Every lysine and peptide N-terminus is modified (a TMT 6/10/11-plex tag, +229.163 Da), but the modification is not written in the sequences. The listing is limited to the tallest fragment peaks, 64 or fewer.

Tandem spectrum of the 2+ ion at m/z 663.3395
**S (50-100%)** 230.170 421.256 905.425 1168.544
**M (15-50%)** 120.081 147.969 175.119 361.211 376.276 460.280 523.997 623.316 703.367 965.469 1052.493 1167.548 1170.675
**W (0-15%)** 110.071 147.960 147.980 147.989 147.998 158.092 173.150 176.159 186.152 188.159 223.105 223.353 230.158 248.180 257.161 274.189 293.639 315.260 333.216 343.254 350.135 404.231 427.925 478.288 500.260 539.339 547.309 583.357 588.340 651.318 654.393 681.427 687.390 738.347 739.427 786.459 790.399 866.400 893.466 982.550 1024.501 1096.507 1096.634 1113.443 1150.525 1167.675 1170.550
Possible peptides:
1. MVQDSDFVR (almost certain)
Modified residues: only the fixed ones
Formula: C54[13C]4H93N14[15N]O18S
Monoisotopic mass: 1324.6648 Da
Precursor error: -0.3 ppm
Bonds covered: 8 of 8
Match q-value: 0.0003
Protein match: peptidylprolyl isomerase (FKBP10, A0A8C0YU11)
Protein positions: 170-178
Species: Canis lupus
Peaks accounted for: 175.119: y1 | 274.189: y2 | 421.256: y3 | 623.316: y5 | 738.347: y6 | 866.400: y7 | 965.469: y8 | 361.211: b1 | 460.280: b2 | 588.340: b3 | 703.367: b4 | 790.399: b5 | 905.425: b6 | 1052.493: b7 | 158.092: y1-NH3 | 257.161: y2-NH3 | 404.231: y3-NH3 | 333.216: a1 | 1024.501: a7 | 350.135: internal SDF | 120.081: imm(F) | 230.170: whole tag

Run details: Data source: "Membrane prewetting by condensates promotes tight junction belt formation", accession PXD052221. Sample origin: Canis lupus familiaris. Proteins were cut into peptides with trypsin. Analysis was carried out on Orbitrap Fusion Lumos.